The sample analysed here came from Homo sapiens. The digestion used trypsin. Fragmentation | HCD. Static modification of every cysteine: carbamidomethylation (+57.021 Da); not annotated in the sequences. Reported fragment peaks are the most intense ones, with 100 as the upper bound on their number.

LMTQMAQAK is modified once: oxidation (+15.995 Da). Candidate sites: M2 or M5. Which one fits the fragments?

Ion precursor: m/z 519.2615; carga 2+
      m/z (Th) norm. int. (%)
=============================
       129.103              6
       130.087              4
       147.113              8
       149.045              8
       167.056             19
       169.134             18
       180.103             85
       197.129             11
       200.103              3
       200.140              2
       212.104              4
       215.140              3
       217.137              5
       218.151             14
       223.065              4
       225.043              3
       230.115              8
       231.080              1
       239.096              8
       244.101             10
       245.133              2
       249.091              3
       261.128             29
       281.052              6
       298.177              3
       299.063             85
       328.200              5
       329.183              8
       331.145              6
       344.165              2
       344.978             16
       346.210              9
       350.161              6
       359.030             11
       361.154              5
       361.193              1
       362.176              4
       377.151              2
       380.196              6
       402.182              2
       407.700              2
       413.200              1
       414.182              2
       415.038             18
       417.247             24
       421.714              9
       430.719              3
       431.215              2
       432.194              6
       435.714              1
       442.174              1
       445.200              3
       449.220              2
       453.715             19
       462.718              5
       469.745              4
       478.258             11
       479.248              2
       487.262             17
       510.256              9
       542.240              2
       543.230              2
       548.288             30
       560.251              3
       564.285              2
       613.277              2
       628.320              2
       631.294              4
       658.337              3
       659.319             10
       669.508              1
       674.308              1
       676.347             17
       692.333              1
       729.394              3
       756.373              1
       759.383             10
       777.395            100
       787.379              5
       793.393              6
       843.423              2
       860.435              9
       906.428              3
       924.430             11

The signal assigned to b2 at 261.128, y5 at 548.288 and y7 at 777.395 is compatible with M2 and not with M5. The position is M2, as in LM(ox)TQMAQAK.

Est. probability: 99%
Fragment annotation: {"y1-H2O": 129.103, "y1-NH3": 130.087, "y1": 147.113, "b2-CH4SO": 197.129, "int AQ": 200.103, "y2-H2O": 200.140, "int TQ-H2O": 212.104, "y2": 218.151, "int TQ": 230.115, "int M(ox)T-H2O": 231.080, "int M(ox)T": 249.091, "b2": 261.128, "b3-CH4SO": 298.177, "y3-H2O": 328.200, "y3-NH3": 329.183, "int QMA": 331.145, "b3-H2O": 344.165, "y3": 346.210, "int TQM": 361.154, "b3": 362.176, "int M(ox)TQ": 377.151, "y7-H2O^2": 380.196, "int MAQA": 402.182, "y4": 417.247, "y8-CH4SO^2": 430.719, "int TQMA": 432.194, "y8-H2O^2": 453.715, "y8^2": 462.718, "p-CH4SO^2": 487.262, "p-H2O^2": 510.256, "y5": 548.288, "y6-NH3": 659.319, "b6-H2O": 674.308, "y6": 676.347, "b7-CH4SO": 756.373, "y7-H2O": 759.383, "y7": 777.395, "y8-CH4SO": 860.435, "y8-H2O": 906.428, "y8": 924.430}